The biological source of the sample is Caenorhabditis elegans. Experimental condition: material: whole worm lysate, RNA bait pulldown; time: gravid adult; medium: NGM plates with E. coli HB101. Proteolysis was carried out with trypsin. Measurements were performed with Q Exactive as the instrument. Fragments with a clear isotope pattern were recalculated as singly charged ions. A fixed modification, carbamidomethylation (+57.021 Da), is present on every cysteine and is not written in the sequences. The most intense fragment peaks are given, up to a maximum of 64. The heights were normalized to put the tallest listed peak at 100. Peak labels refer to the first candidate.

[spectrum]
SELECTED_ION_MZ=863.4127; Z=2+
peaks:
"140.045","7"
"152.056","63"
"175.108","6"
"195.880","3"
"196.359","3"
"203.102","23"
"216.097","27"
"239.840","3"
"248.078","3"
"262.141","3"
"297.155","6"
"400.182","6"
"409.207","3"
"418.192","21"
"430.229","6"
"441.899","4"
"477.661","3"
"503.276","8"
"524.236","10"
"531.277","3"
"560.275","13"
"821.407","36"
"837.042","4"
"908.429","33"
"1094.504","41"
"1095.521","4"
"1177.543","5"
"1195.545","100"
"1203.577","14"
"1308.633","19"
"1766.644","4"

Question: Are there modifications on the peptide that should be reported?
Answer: No, none to report.

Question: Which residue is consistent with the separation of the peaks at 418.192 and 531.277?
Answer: The match is leucine or isoleucine (L/I): gap 113.085, residue mass 113.084.

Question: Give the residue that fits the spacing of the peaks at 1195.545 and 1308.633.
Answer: The interval measures 113.088 and matches leucine or isoleucine (L/I), residue mass 113.084.

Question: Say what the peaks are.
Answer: y2 +DK = 262.141, y3 +F = 409.207, y4 +D = 524.236, y7 +PSL = 821.407, y8 +S = 908.429, y10 +GE = 1094.504, y11 +T = 1195.545, y12 +I = 1308.633, b2 +TT = 203.102, b4 +SQ = 418.192, b5 +I = 531.277, y11-H2O = 1177.543, b4-H2O = 400.182, a2 = 175.108, int SQ = 216.097, int TSQI = 430.229, int PSLDF = 560.275

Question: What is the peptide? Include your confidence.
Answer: TTSQITGESPSLDFDK (0.99)